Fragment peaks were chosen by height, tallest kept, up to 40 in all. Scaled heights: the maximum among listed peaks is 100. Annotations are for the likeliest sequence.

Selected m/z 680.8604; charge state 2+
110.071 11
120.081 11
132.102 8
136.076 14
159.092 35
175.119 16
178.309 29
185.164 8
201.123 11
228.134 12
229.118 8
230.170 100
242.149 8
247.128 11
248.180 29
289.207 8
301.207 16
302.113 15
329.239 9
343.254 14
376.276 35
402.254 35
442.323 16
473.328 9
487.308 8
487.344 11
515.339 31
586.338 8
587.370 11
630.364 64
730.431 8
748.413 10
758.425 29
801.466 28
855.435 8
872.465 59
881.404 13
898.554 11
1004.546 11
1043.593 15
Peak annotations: 230.170 intact tag | 630.364 b4 | 872.465 b6 | 402.254 b2 | 515.339 b3 | 758.425 b5 | 301.207 b1 | 487.344 a3 | 247.128 y2 | 855.435 b6-NH3 | 229.118 y2-H2O | 730.431 a5 | 132.102 y1
Candidate: [TMT6plex]-ATIDQNLEDL
ID confidence: 99%
Modified residues: a TMT 6/10/11-plex tag on the N-terminus
Theoretical neutral mass: 1359.7085 Da
Share of listed intensity explained: 49%
Backbone bonds with an ion: 8 of 9
Neutral mass: 1359.706 Da
Cleavage: one end was not made by the enzyme
Residues whose order the peaks leave open: L7-E8

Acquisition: Material from Mus musculus was analysed. Conditions of this sample: material: jejunal tissue. Protein digestion was performed with trypsin. The instrument in this experiment was Orbitrap Fusion Lumos; ions were fragmented by HCD.